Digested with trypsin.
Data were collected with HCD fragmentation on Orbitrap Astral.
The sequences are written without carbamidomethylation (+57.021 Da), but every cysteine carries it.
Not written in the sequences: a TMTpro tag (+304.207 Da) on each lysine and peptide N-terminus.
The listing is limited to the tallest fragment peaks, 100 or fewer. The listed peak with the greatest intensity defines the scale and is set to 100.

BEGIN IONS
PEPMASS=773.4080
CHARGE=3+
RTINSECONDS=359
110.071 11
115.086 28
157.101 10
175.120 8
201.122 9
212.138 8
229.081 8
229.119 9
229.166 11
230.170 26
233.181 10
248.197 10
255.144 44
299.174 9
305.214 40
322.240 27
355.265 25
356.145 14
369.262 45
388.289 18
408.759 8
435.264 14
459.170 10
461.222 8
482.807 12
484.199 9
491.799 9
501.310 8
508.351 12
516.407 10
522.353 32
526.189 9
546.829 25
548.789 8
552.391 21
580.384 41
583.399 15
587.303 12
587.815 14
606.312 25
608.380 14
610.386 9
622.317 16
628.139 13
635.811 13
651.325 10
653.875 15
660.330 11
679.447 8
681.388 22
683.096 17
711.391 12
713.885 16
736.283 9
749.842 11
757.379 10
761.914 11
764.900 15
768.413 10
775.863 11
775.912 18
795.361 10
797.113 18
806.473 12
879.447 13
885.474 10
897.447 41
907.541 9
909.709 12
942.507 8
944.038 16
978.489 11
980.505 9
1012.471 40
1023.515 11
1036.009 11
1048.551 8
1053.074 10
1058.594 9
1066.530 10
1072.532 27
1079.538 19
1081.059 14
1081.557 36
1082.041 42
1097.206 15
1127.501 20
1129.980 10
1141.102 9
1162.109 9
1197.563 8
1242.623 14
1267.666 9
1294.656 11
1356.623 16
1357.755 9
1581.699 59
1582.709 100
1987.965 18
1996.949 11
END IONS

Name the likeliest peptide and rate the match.
KPEEVDDEVFYSPR
Confidence in the match: 99%

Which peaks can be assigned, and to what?
y13 iso1 (1582.71); y13 (1581.70); b1²⁺ (369.26); y2-NH3 (255.14); y7 (897.45); y8 (1012.47); whole tag (305.21); b4²⁺ (546.83); y9 (1127.50); b8²⁺ (775.91); b6²⁺ (653.88); int(PEE) (356.15); y7-H2O (879.45); b7²⁺ (711.39); y5-H2O (651.33); int(EVDD) (459.17); y6 (768.41); b11²⁺ (980.51); y1 (175.12)

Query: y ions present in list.
y1, y6, y7, y8, y9 and y13.